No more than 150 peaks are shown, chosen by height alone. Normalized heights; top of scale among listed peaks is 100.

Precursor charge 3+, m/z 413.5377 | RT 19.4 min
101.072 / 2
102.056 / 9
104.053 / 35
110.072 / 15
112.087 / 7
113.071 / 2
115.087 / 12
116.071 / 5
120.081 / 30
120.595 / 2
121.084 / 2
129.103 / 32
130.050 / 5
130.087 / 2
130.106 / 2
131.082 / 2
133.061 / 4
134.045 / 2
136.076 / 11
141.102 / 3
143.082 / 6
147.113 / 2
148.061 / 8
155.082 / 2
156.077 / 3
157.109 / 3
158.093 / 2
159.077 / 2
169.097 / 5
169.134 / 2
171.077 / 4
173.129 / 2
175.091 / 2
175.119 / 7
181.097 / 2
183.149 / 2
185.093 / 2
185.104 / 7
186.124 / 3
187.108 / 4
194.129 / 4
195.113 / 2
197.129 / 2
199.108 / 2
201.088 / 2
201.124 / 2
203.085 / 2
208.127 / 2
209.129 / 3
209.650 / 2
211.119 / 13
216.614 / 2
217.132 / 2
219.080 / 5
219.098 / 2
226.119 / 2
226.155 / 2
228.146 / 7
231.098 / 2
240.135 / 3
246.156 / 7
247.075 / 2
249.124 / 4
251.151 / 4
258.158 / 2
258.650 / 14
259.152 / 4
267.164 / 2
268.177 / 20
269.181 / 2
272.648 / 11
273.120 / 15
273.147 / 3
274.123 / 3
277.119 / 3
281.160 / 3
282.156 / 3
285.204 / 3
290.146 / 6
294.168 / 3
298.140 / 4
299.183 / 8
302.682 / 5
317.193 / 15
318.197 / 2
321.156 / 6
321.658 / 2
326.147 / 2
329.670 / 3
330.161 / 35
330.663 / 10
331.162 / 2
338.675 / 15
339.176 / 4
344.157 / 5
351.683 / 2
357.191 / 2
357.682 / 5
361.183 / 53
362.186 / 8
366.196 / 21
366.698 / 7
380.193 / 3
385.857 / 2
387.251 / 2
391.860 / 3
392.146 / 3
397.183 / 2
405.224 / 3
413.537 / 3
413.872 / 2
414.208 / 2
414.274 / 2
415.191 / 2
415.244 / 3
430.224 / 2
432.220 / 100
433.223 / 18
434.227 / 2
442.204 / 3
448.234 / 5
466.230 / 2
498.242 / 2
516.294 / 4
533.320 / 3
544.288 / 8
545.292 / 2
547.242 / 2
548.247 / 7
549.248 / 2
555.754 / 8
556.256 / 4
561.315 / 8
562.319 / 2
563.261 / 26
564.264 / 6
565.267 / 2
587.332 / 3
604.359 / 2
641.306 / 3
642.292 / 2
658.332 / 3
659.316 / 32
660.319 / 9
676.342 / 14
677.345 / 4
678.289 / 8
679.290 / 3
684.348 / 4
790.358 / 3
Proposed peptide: KRFEDMAARD (99%)
Modified residues: none
Elemental formula: C51H83N17O17S
Precursor mass error: +3.2 ppm
Explained intensity: 65%
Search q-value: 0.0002
Stretches of unproven order: F3-E4
Ions assigned: 432.220 = y4, 361.183 = y3, 330.161 = b5-17^2+, 104.053 = imm M, 659.316 = b5-17, 120.081 = imm F, 563.261 = y5, 268.177 = b2-17, 433.223 = int RFE, 273.120 = y2-17, 338.675 = b5^2+, 676.342 = b5, 115.087 = int AA-28, 272.648 = b4-17^2+, 330.663 = b5-17^2+ M+1, 660.319 = b5-17 M+1, 102.056 = imm E, 678.289 = y6, 561.315 = b4, 362.186 = y3 M+1, 555.754 = y9^2+, 299.183 = int AAR, 544.288 = b4-17, 548.247 = int RFED, 112.087 = imm R-17, 228.146 = int AR, 143.082 = int AA, 564.264 = y5 M+1, 290.146 = y2, 344.157 = y3-17, 219.080 = int DM-28, 339.176 = b5^2+ M+1, 249.124 = int FE-28, 677.345 = b5 M+1, 556.256 = y9^2+ M+1, 658.332 = b5-18, 790.358 = b6-17, 329.670 = b5-18^2+, 415.244 = b3-17, 285.204 = b2, 273.147 = b4-17^2+ M+1, 274.123 = int MAA, 679.290 = y6 M+1, 533.320 = a4, 277.119 = int FE, 392.146 = int FED, 281.160 = b4^2+, 413.537 = prec^3+, 216.614 = y4^2+, 134.045 = y1, 430.224 = int MAAR, 434.227 = int RFE M+1, 203.085 = int MA, 208.127 = b3-17^2+, 121.084 = imm F M+1, 175.091 = int MA-28, 414.208 = y4-18, 415.191 = y4-17, 549.248 = int RFED M+1, 562.319 = b4 M+1, 545.292 = b4-17 M+1, 181.097 = y3^2+, 547.242 = y9-17^2+, 466.230 = b8-18^2+, 331.162 = b5-17^2+ M+2, 269.181 = b2-17 M+1, 565.267 = y5 M+2, 413.872 = prec^3+ M+1, 247.075 = int DM

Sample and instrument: In terms of species, the sample is from Macrostomum lignano. Experimental condition: strain: DV1; material: tail tissue; extract: deglycosylated. Cleaved with Lys-N. Run on Q Exactive, fragmented with HCD.